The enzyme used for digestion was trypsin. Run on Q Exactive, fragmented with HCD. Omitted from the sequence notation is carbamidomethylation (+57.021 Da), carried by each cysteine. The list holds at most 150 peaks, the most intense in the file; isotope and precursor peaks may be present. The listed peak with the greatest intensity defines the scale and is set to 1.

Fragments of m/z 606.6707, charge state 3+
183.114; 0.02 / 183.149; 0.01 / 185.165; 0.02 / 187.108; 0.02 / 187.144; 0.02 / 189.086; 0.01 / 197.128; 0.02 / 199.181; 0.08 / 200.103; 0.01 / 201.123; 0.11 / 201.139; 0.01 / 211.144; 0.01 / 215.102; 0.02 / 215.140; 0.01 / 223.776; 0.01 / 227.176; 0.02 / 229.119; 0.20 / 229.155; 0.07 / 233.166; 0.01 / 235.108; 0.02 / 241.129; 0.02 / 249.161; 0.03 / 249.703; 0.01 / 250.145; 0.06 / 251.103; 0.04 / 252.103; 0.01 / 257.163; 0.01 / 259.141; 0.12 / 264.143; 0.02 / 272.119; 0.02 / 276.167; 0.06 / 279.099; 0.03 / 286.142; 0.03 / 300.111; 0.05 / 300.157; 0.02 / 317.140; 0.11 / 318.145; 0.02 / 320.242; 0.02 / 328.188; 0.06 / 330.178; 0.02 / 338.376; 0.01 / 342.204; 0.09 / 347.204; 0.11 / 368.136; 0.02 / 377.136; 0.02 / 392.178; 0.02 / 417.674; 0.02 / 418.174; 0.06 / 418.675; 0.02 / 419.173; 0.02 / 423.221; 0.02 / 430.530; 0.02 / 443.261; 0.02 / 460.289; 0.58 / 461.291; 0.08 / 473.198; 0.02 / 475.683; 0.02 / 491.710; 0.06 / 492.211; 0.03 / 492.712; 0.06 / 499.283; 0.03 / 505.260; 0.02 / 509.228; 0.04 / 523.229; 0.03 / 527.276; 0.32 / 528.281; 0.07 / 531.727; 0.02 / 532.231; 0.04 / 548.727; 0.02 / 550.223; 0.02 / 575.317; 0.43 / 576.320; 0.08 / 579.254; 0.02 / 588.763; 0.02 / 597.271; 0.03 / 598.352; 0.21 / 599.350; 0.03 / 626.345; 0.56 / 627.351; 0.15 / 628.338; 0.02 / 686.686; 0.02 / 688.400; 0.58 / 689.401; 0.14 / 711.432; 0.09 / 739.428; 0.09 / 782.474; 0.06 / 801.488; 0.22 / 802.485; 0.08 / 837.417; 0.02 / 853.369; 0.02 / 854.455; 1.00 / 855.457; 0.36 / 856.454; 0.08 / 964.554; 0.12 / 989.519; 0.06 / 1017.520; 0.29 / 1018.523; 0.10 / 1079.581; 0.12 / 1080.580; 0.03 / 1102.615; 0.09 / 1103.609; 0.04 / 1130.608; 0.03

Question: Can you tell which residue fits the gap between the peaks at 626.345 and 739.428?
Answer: Between the peaks lies a gap of 113.083, matching leucine or isoleucine (L/I), for which the residue mass is 113.084.

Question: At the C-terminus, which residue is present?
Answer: R, arginine.

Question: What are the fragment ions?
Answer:
internal PL-28	183.149
internal LI-28	199.181
internal ID-28	201.123
internal PL	211.144
internal LI	227.176
internal ID	229.119
internal DY-28	251.103
internal DY-28 M+1	252.103
y2-17	259.141
b4^2+	264.143
y2	276.167
internal DY	279.099
b2-17	300.111
internal DLA	300.157
b2	317.140
b2 M+1	318.145
internal VID	328.188
y3-17	330.178
internal LID	342.204
y3	347.204
y4-17	443.261
y4	460.289
y4 M+1	461.291
a4	499.283
b4	527.276
b4 M+1	528.281
y5	575.317
y5 M+1	576.320
a5	598.352
a5 M+1	599.350
b5	626.345
b5 M+1	627.351
y6	688.400
y6 M+1	689.401
a6	711.432
b6	739.428
y7	801.488
y7 M+1	802.485
b7	854.455
b7 M+1	855.457
b7 M+2	856.454
y8	964.554
a8	989.519
b8	1017.520
b8 M+1	1018.523
y9	1079.581
y9 M+1	1080.580
a9	1102.615
a9 M+1	1103.609
b9	1130.608

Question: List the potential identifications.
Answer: RCPLVIDYLIDLATR
Assignment confidence: 0.99
Runners-up: n/a

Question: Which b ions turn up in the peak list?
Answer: b2, b4, b5, b6, b7, b8 and b9.